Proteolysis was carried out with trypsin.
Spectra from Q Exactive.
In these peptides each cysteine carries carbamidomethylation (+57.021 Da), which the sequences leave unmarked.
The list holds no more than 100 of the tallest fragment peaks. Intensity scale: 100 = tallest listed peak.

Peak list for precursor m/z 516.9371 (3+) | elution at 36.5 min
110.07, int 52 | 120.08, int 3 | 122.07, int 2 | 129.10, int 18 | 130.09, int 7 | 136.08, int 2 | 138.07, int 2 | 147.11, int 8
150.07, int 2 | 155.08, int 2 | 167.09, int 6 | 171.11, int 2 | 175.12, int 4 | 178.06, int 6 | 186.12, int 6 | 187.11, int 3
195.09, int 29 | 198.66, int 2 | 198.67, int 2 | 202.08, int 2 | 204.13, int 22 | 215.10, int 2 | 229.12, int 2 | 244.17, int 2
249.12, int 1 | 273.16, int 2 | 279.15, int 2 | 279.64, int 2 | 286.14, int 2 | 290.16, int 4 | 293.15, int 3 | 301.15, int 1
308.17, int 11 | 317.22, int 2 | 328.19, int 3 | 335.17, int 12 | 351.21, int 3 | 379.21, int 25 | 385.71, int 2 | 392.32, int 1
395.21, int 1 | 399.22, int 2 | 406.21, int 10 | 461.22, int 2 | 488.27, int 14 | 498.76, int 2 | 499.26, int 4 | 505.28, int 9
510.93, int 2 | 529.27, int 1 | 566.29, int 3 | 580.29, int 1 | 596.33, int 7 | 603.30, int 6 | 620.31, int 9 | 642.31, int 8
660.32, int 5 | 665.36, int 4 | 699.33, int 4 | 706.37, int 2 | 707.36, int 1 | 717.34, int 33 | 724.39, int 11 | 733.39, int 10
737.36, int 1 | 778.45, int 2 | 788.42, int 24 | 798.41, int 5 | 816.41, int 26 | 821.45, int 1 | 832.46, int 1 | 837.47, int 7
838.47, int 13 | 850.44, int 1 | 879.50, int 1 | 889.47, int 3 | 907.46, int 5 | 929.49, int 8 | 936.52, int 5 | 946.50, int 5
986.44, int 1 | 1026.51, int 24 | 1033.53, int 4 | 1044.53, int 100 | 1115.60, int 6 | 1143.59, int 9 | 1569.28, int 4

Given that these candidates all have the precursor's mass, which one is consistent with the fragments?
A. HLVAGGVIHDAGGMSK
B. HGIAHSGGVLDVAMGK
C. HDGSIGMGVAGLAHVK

HGIAHSGGVLDVAMGK, choice B.

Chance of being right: 99%
Identified fragments: 1044.53 is b11; 110.07 is H immonium; 717.34 is b8; 195.09 is b2; 816.41 is b9; 379.21 is b4; 1026.51 is b11-H2O; 788.42 is a9; 204.13 is y2; 129.10 is y1-H2O; 335.17 is y3; 308.17 is b3; 733.39 is y7; 406.21 is y4; 505.28 is y5; 620.31 is y6; 1143.59 is b12; 147.11 is y1; 929.49 is b10; 642.31 is b7-H2O; 130.09 is y1-NH3; 603.30 is b6; 1115.60 is a12; 167.09 is a2; 186.12 is y2-H2O; 660.32 is b7; 798.41 is b9-H2O; 946.50 is y10; 699.33 is b8-H2O; 1033.53 is y11; 290.16 is b3-H2O; 187.11 is y2-NH3; 293.15 is b6-H2O 2+; 328.19 is int. VLD; 351.21 is a4; 510.93 is precursor-H2O 3+; 202.08 is int. SGG; 706.37 is y15 2+; 286.14 is int. DVA; 399.22 is int. LDVA; 215.10 is int. DV; 171.11 is int. GI; 229.12 is int. LD; 301.15 is int. SGGV; 832.46 is y8